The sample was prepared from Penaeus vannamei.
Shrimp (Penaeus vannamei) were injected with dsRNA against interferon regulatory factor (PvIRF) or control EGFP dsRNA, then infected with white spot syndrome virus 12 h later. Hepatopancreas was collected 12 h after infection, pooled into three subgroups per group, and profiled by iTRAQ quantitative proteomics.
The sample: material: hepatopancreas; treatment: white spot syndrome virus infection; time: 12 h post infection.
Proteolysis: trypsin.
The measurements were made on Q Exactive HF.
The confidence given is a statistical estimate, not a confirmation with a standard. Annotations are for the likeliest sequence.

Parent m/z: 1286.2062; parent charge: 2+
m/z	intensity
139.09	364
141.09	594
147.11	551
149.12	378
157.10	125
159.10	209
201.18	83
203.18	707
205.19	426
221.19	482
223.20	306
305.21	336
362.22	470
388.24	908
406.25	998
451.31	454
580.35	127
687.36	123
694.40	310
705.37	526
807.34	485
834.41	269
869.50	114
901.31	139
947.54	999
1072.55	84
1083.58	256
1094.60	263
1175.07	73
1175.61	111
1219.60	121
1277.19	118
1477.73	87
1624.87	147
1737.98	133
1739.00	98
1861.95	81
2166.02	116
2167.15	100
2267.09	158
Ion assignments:
* 406.25 = b1
* 451.31 = y1
* 580.35 = y2
* 687.36 = b4-H2O
* 694.40 = y3
* 705.37 = b4
* 834.41 = b5
* 869.50 = y10^2
* 947.54 = y6
* 1083.58 = y14^2
* 1094.60 = y7
* 1277.19 = precursor-H2O^2
* 1624.87 = b9
* 1737.98 = y10
Plausible peptides:
#1 [iTRAQ8plex]-TPSDEPNK[iTRAQ8plex]FPGVNEK[iTRAQ8plex] [99%]
Share of listed intensity explained: 39%
Bond coverage: 8 of 14
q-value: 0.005
Taxon: Penaeus vannamei
Neutral mass: 2570.398 Da
Order not fixed by the main ion series: P2-D4, P6-K8, P10-V12